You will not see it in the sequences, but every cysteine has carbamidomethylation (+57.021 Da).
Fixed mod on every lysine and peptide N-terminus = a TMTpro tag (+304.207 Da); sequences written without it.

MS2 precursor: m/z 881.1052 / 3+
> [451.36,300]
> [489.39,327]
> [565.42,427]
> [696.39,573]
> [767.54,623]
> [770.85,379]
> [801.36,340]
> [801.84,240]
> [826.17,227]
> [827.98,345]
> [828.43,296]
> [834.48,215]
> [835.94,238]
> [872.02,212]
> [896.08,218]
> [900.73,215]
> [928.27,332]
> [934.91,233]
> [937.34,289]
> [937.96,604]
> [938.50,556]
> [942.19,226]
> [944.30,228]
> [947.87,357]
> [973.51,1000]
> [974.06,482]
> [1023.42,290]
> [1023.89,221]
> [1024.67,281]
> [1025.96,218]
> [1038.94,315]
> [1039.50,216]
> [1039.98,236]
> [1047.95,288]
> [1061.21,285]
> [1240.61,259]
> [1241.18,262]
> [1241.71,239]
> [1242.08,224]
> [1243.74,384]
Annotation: y1 451.36; y2 565.42; y3 696.39; y4 767.54; b6^2+ 489.39; b11^2+ 801.36; b13^2+ 937.96; b14^2+ 973.51; b15^2+ 1038.94; a5 834.48
Top candidate: RGEQSDEGFYQCLAMNK (0.90)
PTMs: only the fixed ones
Theoretical neutral mass: 2640.2922 Da
Share of listed intensity explained: 36%
Bond coverage: 6 of 16
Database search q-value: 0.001
Measured neutral mass: 2640.294 Da

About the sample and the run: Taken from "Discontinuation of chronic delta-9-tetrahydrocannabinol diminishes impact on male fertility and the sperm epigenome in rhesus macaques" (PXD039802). Organism of origin: Macaca mulatta. Experimental condition: run type: fraction series; material: seminal fluid; mixed conditions: pre-THC, moderate THC, heavy THC and post-discontinuation samples plus pooled reference. Cleavage enzyme: trypsin. Tandem mass spectra were obtained on Orbitrap Fusion. Low-resolution MS/MS; allow 0.5 m/z on fragment masses.